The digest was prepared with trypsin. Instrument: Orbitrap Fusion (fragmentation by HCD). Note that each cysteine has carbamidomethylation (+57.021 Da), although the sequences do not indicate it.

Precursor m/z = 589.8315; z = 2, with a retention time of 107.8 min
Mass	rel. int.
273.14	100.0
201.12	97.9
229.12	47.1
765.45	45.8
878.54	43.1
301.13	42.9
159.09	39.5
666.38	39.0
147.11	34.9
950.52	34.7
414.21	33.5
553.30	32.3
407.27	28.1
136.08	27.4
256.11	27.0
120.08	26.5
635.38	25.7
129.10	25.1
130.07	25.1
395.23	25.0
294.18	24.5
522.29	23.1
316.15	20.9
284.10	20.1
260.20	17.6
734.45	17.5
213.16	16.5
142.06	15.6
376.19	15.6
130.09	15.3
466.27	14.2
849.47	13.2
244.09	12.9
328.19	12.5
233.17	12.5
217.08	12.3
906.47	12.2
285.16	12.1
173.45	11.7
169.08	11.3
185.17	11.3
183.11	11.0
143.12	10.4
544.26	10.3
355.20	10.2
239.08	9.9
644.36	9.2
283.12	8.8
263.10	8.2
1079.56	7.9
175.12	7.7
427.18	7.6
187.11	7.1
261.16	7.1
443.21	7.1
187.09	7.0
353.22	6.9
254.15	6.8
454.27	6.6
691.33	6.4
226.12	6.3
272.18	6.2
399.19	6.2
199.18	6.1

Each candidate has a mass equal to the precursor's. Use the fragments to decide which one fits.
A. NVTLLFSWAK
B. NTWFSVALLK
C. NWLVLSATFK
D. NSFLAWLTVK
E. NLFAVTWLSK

C. For the b and y ions, the match counts are 1 for A, 2 for B, 10 for C, 1 for D and 1 for E.

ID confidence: 0.99
Fragment annotation:
y1: 147.11
y2: 294.18
y3: 395.23
y4: 466.27
y5: 553.30
y6: 666.38
y7: 765.45
y8: 878.54
b2: 301.13
b3: 414.21
y1-H2O: 129.10
y1-NH3: 130.09
b2-H2O: 283.12
b2-NH3: 284.10
a2: 273.14
int LS-H2O: 183.11
int LV-CO: 185.17
int LS: 201.12
int LV: 213.16
imm F: 120.08
imm W: 159.09
Probably co-isolated: VETDVLDFLK/2 at m/z 589.82, with b2 229.12, y2 260.20, y3 407.27, y4 522.29, b5 544.26, y5 635.38, y6 734.45, y7 849.47, y8 950.52, y9 1079.56